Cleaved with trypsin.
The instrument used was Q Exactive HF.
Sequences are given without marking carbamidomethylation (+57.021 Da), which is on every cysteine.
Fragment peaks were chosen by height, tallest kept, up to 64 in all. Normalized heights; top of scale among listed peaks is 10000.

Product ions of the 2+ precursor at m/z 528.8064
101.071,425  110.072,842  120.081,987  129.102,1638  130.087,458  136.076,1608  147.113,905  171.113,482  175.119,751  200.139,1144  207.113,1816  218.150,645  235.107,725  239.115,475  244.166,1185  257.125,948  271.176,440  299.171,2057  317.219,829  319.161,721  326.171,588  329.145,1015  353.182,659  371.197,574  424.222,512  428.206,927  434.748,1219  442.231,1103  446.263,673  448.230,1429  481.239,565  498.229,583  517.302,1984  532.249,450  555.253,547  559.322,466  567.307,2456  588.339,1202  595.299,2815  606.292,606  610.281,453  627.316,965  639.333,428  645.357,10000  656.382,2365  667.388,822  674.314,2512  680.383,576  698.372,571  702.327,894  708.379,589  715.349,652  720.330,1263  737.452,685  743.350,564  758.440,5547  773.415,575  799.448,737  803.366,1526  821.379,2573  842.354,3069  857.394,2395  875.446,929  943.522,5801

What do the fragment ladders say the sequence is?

A precursor at m/z 528.8064 with charge 2+ means a neutral mass of 1055.598 Da.

From a start of water plus a proton (19.018), the y ions read from the C-terminal end:
y1 147.113: +128.095 = K
y2 218.150: +71.037 = A
y3 317.219: +99.069 = V
y4 446.263: +129.044 = E
y5 517.302: +71.039 = A
y6 588.339: +71.037 = A
y7 645.357: +57.018 = G
y8 758.440: +113.083 = L/I
y10 943.522: +185.082 = maybe A + N, or G + Q; order not shown
From the end of the y ladder to the whole peptide (MH+): 113.08 = L/I

Series: b; read from: N-terminus; start: a proton (1.007):
b2 171.113: +170.106 = maybe A + V, or G + L/I; order not shown
b3 299.171: +128.058 = Q

From b 171.113, y 943.522 and the neutral mass: 57.02 = G

The matched peptide reads IGQLGAAEVAK and has a calculated mass of 1055.598 Da. The mass differences alone cannot distinguish L from I.

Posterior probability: 99%
Labelled peaks: 101.071 Imm-Q, 129.102 y1-H2O, 130.087 y1-NH3, 147.113 y1, 171.113 b2, 200.139 y2-H2O, 218.150 y2, 271.176 a3, 299.171 b3, 317.219 y3, 329.145 internal-GAAE, 434.748 y9-H2O^2, 446.263 y4, 517.302 y5, 588.339 y6, 645.357 y7, 758.440 y8, 943.522 y10